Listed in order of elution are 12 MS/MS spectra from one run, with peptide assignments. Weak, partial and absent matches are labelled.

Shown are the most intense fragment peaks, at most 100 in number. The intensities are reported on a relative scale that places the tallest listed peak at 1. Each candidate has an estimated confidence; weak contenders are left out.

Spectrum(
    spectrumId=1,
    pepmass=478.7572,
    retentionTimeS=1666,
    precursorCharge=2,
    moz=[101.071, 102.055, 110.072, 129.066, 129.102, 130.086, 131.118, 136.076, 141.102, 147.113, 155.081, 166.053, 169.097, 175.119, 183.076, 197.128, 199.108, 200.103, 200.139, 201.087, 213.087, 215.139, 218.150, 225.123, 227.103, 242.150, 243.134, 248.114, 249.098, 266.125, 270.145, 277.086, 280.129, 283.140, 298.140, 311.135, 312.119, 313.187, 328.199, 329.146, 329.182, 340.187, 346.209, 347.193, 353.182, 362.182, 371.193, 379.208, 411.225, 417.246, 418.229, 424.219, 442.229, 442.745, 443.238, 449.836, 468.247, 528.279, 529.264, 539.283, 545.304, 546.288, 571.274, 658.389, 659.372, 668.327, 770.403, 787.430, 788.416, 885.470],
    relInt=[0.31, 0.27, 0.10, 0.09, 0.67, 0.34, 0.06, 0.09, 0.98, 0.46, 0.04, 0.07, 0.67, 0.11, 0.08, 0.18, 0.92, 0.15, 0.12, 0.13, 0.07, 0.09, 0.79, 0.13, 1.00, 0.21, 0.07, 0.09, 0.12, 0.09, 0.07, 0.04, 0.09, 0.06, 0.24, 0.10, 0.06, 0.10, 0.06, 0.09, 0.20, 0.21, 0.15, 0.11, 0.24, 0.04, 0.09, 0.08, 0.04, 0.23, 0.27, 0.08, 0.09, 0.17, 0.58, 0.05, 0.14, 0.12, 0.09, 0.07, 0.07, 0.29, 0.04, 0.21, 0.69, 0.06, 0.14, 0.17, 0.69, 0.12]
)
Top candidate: APELQAQ[Deamidated]AK (prob. 0.60) or APELQ[Deamidated]AQAK (prob. 0.30)
Assignments (top candidate):
147.113	y1
218.150	y2
347.193	y3
418.229	y4
546.288	y5
659.372	y6
788.416	y7
885.470	y8
443.238	y8 2+
169.097	b2
298.140	b3
411.225	b4
539.283	b5
129.102	y1-H2O
130.086	y1-NH3
200.139	y2-H2O
329.182	y3-H2O
529.264	y5-NH3
770.403	y7-H2O
280.129	b3-H2O
141.102	a2
270.145	a3
199.108	internal PE-CO
200.103	internal QA
201.087	internal AQ[Deamidated]
215.139	internal EL-CO
225.123	internal EL-H2O
227.103	internal PE
242.150	internal LQ
243.134	internal EL
313.187	internal LQA
329.146	internal QAQ[Deamidated]
340.187	internal PEL
353.182	internal ELQ-H2O
371.193	internal ELQ
442.229	internal ELQA
468.247	internal PELQ
668.327	internal PELQAQ[Deamidated]
101.071	Imm-Q
102.055	Imm-E

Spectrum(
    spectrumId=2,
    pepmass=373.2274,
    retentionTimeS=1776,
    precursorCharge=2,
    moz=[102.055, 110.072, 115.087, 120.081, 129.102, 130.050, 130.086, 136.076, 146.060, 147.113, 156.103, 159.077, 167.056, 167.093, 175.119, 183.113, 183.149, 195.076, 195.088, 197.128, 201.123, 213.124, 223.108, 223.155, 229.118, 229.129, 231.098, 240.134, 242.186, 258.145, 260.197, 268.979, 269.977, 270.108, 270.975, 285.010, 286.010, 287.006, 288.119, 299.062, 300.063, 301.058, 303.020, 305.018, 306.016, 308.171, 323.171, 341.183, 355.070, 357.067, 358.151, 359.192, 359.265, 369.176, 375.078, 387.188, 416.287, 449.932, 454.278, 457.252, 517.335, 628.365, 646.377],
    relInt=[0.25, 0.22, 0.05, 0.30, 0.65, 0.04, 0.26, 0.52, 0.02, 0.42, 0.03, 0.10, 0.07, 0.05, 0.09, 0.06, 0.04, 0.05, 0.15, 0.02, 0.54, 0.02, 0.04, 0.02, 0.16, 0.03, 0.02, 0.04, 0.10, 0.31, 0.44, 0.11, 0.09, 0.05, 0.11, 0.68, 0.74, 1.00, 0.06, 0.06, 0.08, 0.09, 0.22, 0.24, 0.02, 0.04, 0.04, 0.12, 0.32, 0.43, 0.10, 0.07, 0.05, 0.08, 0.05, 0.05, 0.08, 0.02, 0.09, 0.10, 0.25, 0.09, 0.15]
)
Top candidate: VETGVLK (prob. 0.99)
Modifications: none | Precursor error: +2.8 ppm | Order taken from the database: none
Assignments:
147.113	y1
260.197	y2
359.265	y3
416.287	y4
517.335	y5
646.377	y6
229.118	b2
387.188	b4
129.102	y1-H2O
130.086	y1-NH3
242.186	y2-H2O
628.365	y6-H2O
369.176	b4-H2O
201.123	a2
359.192	a4
240.134	internal TGV-H2O
258.145	internal TGV
270.108	internal ETG-H2O
288.119	internal ETG
102.055	Imm-E

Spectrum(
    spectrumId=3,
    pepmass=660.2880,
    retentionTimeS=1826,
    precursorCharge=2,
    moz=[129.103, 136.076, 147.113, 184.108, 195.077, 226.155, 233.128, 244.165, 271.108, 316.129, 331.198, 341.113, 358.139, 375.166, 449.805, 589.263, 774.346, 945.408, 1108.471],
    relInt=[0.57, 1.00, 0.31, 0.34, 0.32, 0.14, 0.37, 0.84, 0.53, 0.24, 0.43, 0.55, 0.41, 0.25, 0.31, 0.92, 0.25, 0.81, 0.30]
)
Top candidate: unidentified

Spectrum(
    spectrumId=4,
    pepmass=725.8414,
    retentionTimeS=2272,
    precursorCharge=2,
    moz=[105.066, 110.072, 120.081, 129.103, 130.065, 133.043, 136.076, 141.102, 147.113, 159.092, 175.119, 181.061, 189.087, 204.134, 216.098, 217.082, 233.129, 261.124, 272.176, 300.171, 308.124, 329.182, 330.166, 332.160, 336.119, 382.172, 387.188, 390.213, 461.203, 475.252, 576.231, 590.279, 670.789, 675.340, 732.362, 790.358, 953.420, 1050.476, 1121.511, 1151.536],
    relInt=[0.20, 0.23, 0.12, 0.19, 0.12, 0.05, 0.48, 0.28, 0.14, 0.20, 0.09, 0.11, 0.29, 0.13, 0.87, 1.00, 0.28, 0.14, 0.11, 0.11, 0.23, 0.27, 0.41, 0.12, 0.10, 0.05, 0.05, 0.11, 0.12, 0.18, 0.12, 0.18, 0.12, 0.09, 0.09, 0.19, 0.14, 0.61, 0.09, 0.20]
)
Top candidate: SQ[Deamidated]LAPYAEDAQEK (prob. 0.98)
Modifications: deamidation on Q2 | Precursor error: +4.1 ppm | Order taken from the database: S1-Q2, A10-E12
Assignments:
147.113	y1
475.252	y4
590.279	y5
790.358	y7
953.420	y8
1050.476	y9
1121.511	y10
217.082	b2
330.166	b3
732.362	b7
129.103	y1-H2O
387.188	y3-NH3
189.087	a2
233.129	internal PY-CO
261.124	internal PY
332.160	internal APY
461.203	internal PYAE
576.231	internal PYAED
136.076	Imm-Y

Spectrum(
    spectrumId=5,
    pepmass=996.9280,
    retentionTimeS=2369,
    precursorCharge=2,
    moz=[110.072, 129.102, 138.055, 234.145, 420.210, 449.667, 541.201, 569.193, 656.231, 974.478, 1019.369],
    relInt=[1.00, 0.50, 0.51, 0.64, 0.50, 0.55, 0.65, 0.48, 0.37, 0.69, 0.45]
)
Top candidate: DDSNHSFTDPESLQGESK (prob. 0.90)
Modifications: none | Precursor error: +3.5 ppm | Termini: one end was not made by the enzyme | Order taken from the database: D1-H5, F7-D9, P10-Q14, G15-E16, S17-K18
Assignments:
234.145	y2
420.210	y4
974.478	y9
569.193	b5
656.231	b6
1019.369	b9
129.102	y1-H2O
541.201	a5
110.072	Imm-H

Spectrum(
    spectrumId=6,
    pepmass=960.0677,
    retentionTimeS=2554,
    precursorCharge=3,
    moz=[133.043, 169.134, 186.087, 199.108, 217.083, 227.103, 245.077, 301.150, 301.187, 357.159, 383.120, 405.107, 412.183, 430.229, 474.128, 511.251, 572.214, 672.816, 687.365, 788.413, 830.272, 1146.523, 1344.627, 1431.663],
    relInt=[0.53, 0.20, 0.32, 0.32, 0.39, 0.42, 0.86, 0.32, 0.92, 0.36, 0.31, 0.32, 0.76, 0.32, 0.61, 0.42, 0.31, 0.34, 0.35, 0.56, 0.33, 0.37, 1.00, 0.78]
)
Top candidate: DEC[Carbamidomethyl]C[Carbamidomethyl]P[Oxidation]VC[Carbamidomethyl]PEGQVSPTDDQTTGVEGPK (prob. 0.20) or DEC[Carbamidomethyl]C[Carbamidomethyl]PVC[Carbamidomethyl]P[Oxidation]EGQVSPTDDQTTGVEGPK (prob. 0.20)
Assignments (top candidate):
301.187	y3
430.229	y4
687.365	y7
788.413	y8
1146.523	y11
1344.627	y13
672.816	y13 2+
1431.663	y14
245.077	b2
405.107	b3
217.083	a2
186.087	internal GQ
199.108	internal PT
227.103	internal PE
357.159	internal VC[Carbamidomethyl]P
412.183	internal PEGQ
511.251	internal PEGQV
133.043	Imm-C(cam)

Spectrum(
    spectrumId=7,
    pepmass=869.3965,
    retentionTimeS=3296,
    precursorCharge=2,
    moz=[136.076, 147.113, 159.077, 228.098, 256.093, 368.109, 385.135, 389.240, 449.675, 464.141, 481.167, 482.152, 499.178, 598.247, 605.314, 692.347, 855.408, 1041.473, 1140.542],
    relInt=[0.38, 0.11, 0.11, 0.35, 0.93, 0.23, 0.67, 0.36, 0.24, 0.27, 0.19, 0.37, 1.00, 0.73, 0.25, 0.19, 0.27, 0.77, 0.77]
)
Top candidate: [Delta:H(2)C(2)]-DNENVVGEYSSELEK (prob. 0.70)
Assignments:
147.113	y1
389.240	y3
605.314	y5
692.347	y6
855.408	y7
1041.473	y9
1140.542	y10
256.093	b2
385.135	b3
499.178	b4
598.247	b5
368.109	b3-NH3
481.167	b4-H2O
482.152	b4-NH3
228.098	a2
136.076	Imm-Y

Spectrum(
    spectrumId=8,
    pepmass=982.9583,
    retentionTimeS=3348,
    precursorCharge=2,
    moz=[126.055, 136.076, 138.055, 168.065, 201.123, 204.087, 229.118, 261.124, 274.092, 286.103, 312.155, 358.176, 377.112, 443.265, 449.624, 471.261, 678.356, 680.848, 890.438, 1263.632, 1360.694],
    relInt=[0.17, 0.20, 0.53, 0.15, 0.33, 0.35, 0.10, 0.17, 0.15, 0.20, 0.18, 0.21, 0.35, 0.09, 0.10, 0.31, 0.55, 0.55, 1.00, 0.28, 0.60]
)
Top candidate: EVTC[Carbamidomethyl]DPPYIPN[Deamidated]GVYSPR (prob. 0.90)
Modifications: carbamidomethylation on C4 and deamidation on N11 | Precursor error: +1.8 ppm | Order taken from the database: E1-V2, T3-D5, P7-I9, P10-N11, G12-R17
Assignments:
678.356	y6
890.438	y8
1263.632	y11
1360.694	y12
680.848	y12 2+
229.118	b2
312.155	b3-H2O
201.123	a2
261.124	internal PY
358.176	internal PPY
377.112	internal TC[Carbamidomethyl]D
471.261	internal PPYI
136.076	Imm-Y

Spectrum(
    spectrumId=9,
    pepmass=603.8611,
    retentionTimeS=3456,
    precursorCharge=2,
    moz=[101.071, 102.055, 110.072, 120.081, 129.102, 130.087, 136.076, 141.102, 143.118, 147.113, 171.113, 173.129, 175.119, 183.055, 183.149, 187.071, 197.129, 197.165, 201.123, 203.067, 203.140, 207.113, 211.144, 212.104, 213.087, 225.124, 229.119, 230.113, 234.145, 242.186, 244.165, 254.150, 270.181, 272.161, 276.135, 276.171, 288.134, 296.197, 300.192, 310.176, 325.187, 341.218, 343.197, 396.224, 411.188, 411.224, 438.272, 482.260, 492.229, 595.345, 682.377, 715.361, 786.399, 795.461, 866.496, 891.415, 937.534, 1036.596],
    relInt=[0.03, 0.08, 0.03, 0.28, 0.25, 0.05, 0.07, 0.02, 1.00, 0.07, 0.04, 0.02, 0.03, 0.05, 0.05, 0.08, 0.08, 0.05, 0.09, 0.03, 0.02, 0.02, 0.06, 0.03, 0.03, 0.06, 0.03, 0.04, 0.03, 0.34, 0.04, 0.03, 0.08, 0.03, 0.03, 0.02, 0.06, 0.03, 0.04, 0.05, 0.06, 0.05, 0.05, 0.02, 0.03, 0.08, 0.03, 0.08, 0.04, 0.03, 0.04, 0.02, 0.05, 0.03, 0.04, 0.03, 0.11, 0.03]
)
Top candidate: [Carbamidomethyl]-IVAALSIATYK (prob. 0.90)
Modifications: carbamidomethylation on the N-terminus | Precursor error: +4.7 ppm | Order taken from the database: none
Assignments:
147.113	y1
310.176	y2
411.224	y3
482.260	y4
595.345	y5
682.377	y6
795.461	y7
866.496	y8
937.534	y9
1036.596	y10
171.113	b1
270.181	b2
341.218	b3
129.102	y1-H2O
130.087	y1-NH3
143.118	a1
242.186	a2
173.129	internal LS-CO
201.123	internal LS
254.150	internal ALS-H2O
272.161	internal ALS
343.197	internal AALS
136.076	Imm-Y

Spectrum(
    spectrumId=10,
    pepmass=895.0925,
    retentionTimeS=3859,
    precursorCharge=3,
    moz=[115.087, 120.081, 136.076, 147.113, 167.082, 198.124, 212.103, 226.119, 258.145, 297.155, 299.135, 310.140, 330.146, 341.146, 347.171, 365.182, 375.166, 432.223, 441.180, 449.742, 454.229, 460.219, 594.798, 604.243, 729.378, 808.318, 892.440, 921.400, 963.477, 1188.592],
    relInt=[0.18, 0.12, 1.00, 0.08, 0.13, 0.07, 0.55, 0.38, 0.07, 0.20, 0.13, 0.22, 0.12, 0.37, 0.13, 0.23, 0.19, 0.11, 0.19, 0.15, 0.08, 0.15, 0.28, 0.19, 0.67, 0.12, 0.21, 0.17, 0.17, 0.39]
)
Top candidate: EPTMYGEILSPNYPQAYPNEIEK (prob. 0.90)
Modifications: none | Precursor error: +1.2 ppm | Termini: one end was not made by the enzyme | Order taken from the database: E1-E7, L9-Y13, P14-Q15, P18-E22
Assignments:
147.113	y1
729.378	y6
892.440	y7
963.477	y8
1188.592	y10
594.798	y10 2+
808.318	b7
921.400	b8
258.145	y2-H2O
310.140	b3-H2O
441.180	b4-H2O
604.243	b5-H2O
198.124	internal PQ-CO
212.103	internal PN
226.119	internal PQ
297.155	internal PQA
299.135	internal SPN
330.146	internal PTM
341.146	internal PNE
375.166	internal PNY
454.229	internal PNEI
460.219	internal YPQA
136.076	Imm-Y

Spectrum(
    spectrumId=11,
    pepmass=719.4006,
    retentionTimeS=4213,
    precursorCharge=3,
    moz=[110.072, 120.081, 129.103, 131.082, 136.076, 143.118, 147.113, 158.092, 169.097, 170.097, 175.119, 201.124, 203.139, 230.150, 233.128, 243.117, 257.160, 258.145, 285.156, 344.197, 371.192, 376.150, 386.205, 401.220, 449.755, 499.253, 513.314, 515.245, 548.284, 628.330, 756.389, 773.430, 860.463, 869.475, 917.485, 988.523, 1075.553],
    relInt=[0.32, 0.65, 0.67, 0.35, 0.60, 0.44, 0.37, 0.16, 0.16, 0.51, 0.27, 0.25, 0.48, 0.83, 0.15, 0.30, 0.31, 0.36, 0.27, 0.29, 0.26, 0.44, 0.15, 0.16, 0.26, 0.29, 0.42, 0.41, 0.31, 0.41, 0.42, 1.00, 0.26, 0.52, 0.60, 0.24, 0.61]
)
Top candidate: [Carbamidomethyl]-TVQELQLLVSAGSPYPAVAR (prob. 0.40)
Assignments:
175.119	y1
513.314	y5
257.160	y5 2+
773.430	y7
860.463	y8
917.485	y9
988.523	y10
1075.553	y11
258.145	b2
386.205	b3
515.245	b4
628.330	b5
756.389	b6
869.475	b7
158.092	y1-NH3
131.082	a1
230.150	a2
169.097	internal PA
371.192	internal QEL
499.253	internal QELQ
136.076	Imm-Y

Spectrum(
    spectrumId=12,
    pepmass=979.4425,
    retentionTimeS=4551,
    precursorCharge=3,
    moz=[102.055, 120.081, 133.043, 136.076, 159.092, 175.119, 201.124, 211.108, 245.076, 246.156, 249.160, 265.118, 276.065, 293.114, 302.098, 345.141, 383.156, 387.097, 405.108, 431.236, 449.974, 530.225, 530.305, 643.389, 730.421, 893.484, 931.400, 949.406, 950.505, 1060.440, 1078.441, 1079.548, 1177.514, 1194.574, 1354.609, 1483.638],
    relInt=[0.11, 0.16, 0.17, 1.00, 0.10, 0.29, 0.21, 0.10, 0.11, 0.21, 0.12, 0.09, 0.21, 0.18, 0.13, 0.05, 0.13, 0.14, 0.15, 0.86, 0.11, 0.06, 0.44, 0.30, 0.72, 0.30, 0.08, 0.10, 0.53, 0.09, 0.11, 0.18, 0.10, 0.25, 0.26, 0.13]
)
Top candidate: EVN[Deamidated]GFWTNEVLYEC[Carbamidomethyl]DEGYSLVGQAR (prob. 0.95)
Modifications: deamidation on N3 and carbamidomethylation on C14 | Precursor error: +2.9 ppm | Order taken from the database: E1-N8, L11-Y12, G22-Q23
Assignments:
175.119	y1
246.156	y2
431.236	y4
530.305	y5
643.389	y6
730.421	y7
893.484	y8
950.505	y9
1079.548	y10
1194.574	y11
1354.609	y12
1483.638	y13
949.406	b8
1078.441	b9
1177.514	b10
211.108	b2-H2O
383.156	b4-H2O
530.225	b5-H2O
931.400	b8-H2O
1060.440	b9-H2O
102.055	a1
201.124	a2
245.076	internal DE
265.118	internal YE-CO
276.065	internal C[Carbamidomethyl]D
293.114	internal YE
302.098	internal DEG
345.141	internal TNE
387.097	internal EC[Carbamidomethyl]D-H2O
405.108	internal EC[Carbamidomethyl]D
120.081	Imm-F
133.043	Imm-C(cam)
136.076	Imm-Y
159.092	Imm-W

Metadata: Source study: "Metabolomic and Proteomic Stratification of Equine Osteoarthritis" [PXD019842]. Material from Equus caballus was analysed. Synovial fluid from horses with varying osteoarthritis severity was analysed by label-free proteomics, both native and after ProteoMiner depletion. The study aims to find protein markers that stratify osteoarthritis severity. The sample: material: synovial fluid; extract: ProteoMiner depleted. Cleaved with trypsin. The data come from Q Exactive.